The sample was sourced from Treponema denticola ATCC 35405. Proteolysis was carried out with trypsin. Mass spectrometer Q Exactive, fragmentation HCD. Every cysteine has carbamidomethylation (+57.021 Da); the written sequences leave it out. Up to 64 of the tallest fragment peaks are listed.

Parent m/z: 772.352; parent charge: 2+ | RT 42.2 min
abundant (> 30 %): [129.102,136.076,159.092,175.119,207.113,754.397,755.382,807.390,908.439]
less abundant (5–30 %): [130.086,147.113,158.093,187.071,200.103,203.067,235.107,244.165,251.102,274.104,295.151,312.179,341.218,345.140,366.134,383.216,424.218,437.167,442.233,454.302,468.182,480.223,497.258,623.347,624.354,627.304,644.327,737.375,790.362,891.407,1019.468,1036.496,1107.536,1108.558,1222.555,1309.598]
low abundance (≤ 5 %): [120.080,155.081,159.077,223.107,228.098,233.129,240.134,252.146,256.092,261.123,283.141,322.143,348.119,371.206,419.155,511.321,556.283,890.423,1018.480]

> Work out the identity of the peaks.
  120.080 imm F
  136.076 imm Y
  158.093 y1-NH3
  159.077 int DA-CO
  175.119 y1
  187.071 int DA
  200.103 int AQ
  203.067 int SD
  207.113 a2
  223.107 int YS-CO
  235.107 b2
  251.102 int YS
  256.092 int SDA-H2O
  274.104 int SDA
  295.151 y2-NH3
  312.179 y2
  322.143 b3
  383.216 y3
  419.155 b4-H2O
  437.167 b4
  497.258 y4
  627.304 y5-NH3
  644.327 y5
  790.362 y6-NH3
  807.390 y6
  890.423 y7-H2O
  891.407 y7-NH3
  908.439 y7
  1018.480 y8-H2O
  1019.468 y8-NH3
  1036.496 y8
  1107.536 y9
  1222.555 y10
  1309.598 y11

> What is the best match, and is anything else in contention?
AYSDAQTYFNAHR [99%]

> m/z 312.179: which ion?
m/z 312.179, ion y2, the last 2 residues (HR), charge 1+.